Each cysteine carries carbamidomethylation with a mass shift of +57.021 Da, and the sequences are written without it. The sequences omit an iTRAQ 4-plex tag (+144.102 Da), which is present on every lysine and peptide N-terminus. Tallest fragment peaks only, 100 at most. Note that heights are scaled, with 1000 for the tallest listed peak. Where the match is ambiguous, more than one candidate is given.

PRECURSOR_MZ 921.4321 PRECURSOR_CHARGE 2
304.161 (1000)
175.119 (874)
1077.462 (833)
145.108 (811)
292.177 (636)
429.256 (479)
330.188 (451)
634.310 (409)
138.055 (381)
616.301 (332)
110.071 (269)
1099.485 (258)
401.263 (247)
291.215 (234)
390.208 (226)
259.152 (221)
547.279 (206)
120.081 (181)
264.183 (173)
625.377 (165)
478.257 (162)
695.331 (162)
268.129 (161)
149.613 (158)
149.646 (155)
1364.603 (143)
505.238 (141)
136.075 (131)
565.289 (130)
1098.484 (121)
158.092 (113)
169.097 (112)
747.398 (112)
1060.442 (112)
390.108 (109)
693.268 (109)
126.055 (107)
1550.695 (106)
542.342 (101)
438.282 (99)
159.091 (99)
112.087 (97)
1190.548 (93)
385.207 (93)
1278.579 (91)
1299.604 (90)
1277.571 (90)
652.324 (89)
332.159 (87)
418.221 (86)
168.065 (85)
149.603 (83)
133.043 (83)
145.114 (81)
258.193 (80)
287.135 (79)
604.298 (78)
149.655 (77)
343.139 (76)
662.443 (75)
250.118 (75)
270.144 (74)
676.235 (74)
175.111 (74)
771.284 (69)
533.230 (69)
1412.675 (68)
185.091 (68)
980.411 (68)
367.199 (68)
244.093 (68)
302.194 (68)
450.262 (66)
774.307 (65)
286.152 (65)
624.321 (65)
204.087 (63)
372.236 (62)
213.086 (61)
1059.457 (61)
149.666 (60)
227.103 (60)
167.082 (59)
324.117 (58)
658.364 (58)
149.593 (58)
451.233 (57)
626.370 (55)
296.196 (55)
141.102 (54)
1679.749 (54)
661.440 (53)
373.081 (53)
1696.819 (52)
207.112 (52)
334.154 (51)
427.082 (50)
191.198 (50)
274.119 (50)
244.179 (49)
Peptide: FWSSLPSTVCNDER, confident
Modifications: only the fixed ones
Calculated mass: 1840.8536 Da
Precursor error: -2.1 ppm
Matched intensity: 50%
Bonds covered: 10 of 13
From protein: Glypican-4 (Gpc4, P51655)
Position in protein: 399-412
Taxon: Mus musculus
Order not shown by the fragments: S7-V9, N11-D12
Peak annotations: imm. R-17 (112.087) | imm. F (120.081) | imm. C(cam) (133.043) | cleaved tag (145.108) | y1-17 (158.092) | imm. W (159.091) | int. PS-18 (167.082) | y1 (175.119) | int. PS (185.091) | a1 (264.183) | int. WS (274.119) | y2-18 (286.152) | y2-17 (287.135) | b1 (292.177) | y2 (304.161) | int. SSLP (385.207) | int. CND (390.108) | a2 (450.262) | b2 (478.257) | y4 (533.230) | b3-18 (547.279) | b3 (565.289) | b4-18 (634.310) | b4 (652.324) | y5-17 (676.235) | y5 (693.268) | b5-18 (747.398) | y8 (980.411) | y9-18 (1059.457) | y9-17 (1060.442) | y9 (1077.462) | y10 (1190.548) | y11 (1277.571) | y11 isotope (1278.579) | y12 (1364.603) | y13 (1550.695)

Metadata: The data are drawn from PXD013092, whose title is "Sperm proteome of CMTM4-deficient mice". Material from Mus musculus was analysed. Conditions of this sample: material: sperm; itraq mix: Cmtm4 knockout and wild type. Digestion enzyme: trypsin. Source instrument: Q Exactive.